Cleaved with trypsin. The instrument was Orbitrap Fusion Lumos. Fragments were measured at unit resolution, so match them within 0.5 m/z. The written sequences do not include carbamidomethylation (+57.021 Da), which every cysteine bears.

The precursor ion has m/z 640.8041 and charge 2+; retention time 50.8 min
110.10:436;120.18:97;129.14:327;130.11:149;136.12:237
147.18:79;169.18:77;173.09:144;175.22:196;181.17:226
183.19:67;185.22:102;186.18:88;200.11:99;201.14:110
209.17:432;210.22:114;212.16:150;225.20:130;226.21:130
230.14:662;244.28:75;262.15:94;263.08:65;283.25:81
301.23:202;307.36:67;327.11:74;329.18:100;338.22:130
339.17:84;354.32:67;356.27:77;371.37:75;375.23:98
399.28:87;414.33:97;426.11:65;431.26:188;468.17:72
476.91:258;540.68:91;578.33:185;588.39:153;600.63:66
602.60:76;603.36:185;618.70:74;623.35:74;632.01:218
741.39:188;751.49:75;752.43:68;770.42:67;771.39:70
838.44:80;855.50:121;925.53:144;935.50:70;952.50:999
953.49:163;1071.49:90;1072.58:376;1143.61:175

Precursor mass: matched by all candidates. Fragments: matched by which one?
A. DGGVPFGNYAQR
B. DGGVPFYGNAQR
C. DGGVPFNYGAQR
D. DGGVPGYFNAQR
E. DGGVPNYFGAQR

Answer: E

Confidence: 0.99
Peak labels: y1 175.22; y4 431.26; y5 578.33; y6 741.39; y6++ 371.37; y7 855.50; y8 952.50; y8++ 476.91; b2 173.09; b3 230.14; b4 329.18; b5 426.11; y3-H2O 356.27; y4-NH3 414.33; y7-NH3 838.44; y8-NH3 935.50; b3-H2O 212.16; a4 301.23; parent-H2O++ 632.01; F immonium 120.18; Y immonium 136.12; y8 13C 953.49